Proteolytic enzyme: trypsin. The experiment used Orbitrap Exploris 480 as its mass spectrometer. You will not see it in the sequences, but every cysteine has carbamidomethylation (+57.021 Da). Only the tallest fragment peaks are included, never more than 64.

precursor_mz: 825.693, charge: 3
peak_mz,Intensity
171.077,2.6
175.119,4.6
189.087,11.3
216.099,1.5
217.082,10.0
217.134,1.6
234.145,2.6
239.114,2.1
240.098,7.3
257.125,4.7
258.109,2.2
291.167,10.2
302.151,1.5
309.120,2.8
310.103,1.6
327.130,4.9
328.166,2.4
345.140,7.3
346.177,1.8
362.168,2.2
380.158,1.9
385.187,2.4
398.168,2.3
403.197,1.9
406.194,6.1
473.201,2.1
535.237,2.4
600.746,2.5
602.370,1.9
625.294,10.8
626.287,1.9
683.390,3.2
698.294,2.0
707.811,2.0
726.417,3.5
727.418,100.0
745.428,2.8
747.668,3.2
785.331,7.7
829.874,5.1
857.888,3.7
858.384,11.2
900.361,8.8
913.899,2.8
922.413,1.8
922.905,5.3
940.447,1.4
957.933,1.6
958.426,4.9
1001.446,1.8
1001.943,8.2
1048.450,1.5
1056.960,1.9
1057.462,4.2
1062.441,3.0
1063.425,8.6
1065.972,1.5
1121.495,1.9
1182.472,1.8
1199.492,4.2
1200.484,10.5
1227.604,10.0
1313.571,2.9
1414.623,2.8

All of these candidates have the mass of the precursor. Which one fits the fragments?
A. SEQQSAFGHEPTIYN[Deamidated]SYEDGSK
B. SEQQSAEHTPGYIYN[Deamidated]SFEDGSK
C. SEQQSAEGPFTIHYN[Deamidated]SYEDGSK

C, which is SEQQSAEGPFTIHYN[Deamidated]SYEDGSK. The matched b and y ions number 15 for A, 12 for B and 22 for C.

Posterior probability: 99%
Fragment ions: 189.087 (a2), 216.099 (internal-QS), 217.082 (b2), 234.145 (y2), 240.098 (internal-EQ-H2O), 257.125 (internal-QQ), 258.109 (internal-EQ), 291.167 (y3), 302.151 (internal-GPF), 327.130 (b3-H2O), 328.166 (internal-PFT-H2O), 345.140 (b3), 346.177 (internal-PFT), 403.197 (internal-GPFT), 406.194 (y4), 473.201 (b4), 535.237 (y5), 600.746 (y10++), 698.294 (y6), 707.811 (y12++), 785.331 (y7), 829.874 (y14++), 858.384 (y15++), 900.361 (y8), 913.899 (y16-H2O++), 922.905 (y16++), 958.426 (y17++), 1001.943 (y18++), 1056.960 (y19-H2O++), 1057.462 (y19-NH3++), 1063.425 (y9), 1065.972 (y19++), 1121.495 (y20-NH3++), 1182.472 (y10-H2O), 1200.484 (y10), 1313.571 (y11), 1414.623 (y12)